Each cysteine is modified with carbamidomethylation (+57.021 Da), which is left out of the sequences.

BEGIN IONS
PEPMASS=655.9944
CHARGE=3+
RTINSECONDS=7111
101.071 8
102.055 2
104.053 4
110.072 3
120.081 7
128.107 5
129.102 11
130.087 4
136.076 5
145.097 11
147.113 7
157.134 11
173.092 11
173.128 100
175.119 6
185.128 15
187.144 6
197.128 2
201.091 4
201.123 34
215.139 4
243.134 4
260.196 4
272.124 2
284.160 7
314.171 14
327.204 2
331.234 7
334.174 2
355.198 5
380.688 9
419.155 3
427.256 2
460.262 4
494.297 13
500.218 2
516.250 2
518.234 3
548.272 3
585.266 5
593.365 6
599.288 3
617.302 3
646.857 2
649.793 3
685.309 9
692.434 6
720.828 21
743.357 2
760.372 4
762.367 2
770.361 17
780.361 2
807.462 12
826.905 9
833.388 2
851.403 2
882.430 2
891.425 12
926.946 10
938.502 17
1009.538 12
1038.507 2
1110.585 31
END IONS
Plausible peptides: {"IAELVAAEFFDQGDRER": 0.99}
PTMs: none; Calculated mass: 1964.9592 Da; Explained intensity: 31%; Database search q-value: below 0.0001
Matched peaks: 175.12 [y1] | 460.26 [y3] | 760.37 [y6] | 380.69 [y6++] | 585.27 [y9++] | 649.79 [y10++] | 685.31 [y11++] | 720.83 [y12++] | 770.36 [y13++] | 826.91 [y14++] | 891.43 [y15++] | 926.95 [y16++] | 185.13 [b2] | 314.17 [b3] | 427.26 [b4] | 157.13 [a2] | 272.12 [int(AAE)] | 101.07 [immonium Q] | 102.06 [immonium E] | 120.08 [immonium F]
Probable co-eluting peptide: TVTAMDVVYALK, charge 2, m/z 655.85; its peaks: 147.11 [y1] | 201.12 [b2] | 260.20 [y2] | 331.23 [y3] | 494.30 [y4] | 593.37 [y5] | 692.43 [y6] | 807.46 [y7] | 938.50 [y8] | 1009.54 [y9] | 1110.59 [y10]

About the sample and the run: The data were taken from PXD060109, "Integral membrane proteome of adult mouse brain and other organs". Origin (species): Mus musculus. Digest: trypsin.